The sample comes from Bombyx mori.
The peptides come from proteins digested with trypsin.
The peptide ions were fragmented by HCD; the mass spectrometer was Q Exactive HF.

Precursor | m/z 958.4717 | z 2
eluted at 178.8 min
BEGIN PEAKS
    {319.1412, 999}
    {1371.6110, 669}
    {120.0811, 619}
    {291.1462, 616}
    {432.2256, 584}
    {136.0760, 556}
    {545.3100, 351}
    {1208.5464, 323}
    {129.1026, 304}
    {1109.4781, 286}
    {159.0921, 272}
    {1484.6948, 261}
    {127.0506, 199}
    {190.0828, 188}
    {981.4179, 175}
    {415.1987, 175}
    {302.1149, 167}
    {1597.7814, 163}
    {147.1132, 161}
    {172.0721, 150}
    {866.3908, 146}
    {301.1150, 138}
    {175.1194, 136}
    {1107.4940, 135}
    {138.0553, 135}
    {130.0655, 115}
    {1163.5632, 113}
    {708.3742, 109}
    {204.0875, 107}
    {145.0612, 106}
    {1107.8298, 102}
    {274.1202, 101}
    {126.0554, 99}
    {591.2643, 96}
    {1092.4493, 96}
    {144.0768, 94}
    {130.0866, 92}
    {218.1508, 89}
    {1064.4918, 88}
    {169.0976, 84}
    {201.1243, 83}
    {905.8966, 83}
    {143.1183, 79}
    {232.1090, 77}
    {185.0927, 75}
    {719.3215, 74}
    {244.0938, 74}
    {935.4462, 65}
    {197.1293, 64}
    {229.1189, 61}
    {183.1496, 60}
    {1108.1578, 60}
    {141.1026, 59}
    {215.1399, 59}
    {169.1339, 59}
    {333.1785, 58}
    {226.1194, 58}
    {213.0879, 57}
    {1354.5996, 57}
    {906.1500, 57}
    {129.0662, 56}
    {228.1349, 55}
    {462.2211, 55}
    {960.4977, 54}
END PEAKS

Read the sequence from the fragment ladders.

Precursor m/z 958.4717, charge 2+, neutral mass 1914.929 Da.

y ladder as read from the C-terminus, with water plus a proton (19.018) as the base:
y1 147.1132: +128.0954 = K
y2 218.1508: +71.0376 = A
y3 333.1785: +115.0277 = D
y4 462.2211: +129.0426 = E
y5 591.2643: +129.0432 = E
y6 719.3215: +128.0572 = Q
y7 866.3908: +147.0693 = F
y8 981.4179: +115.0271 = D
y9 1109.4781: +128.0602 = Q
y10 1208.5464: +99.0683 = V
y11 1371.6110: +163.0646 = Y
y12 1484.6948: +113.0838 = L/I
y13 1597.7814: +113.0866 = L/I
From the last y ion to the intact peptide (MH+): 318.15 = an unassigned stretch

Take a proton (1.007) as the start and read the b series from the N-terminus:
b1 172.0721: +171.0648 = N with the terminal +57.02
b2 319.1412: +147.0691 = F
b3 432.2256: +113.0844 = L/I
b4 545.3100: +113.0844 = L/I
b5 708.3742: +163.0642 = Y

Assigned peptide (cam)-NFLIYVQDFQEEDAK, theoretical mass 1914.900 Da. These steps cannot tell L from I.

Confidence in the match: fairly confident
Fragment annotation:
  147.1132 y1
  218.1508 y2
  333.1785 y3
  462.2211 y4
  591.2643 y5
  719.3215 y6
  866.3908 y7
  981.4179 y8
  1109.4781 y9
  1208.5464 y10
  1371.6110 y11
  1484.6948 y12
  1597.7814 y13
  172.0721 b1
  319.1412 b2
  432.2256 b3
  545.3100 b4
  708.3742 b5
  129.1026 y1-H2O
  130.0866 y1-NH3
  201.1243 y2-NH3
  1092.4493 y9-NH3
  302.1149 b2-NH3
  415.1987 b3-NH3
  144.0768 a1
  291.1462 a2
  228.1349 int VQ
  244.0938 int QD
  120.0811 immonium F
  136.0760 immonium Y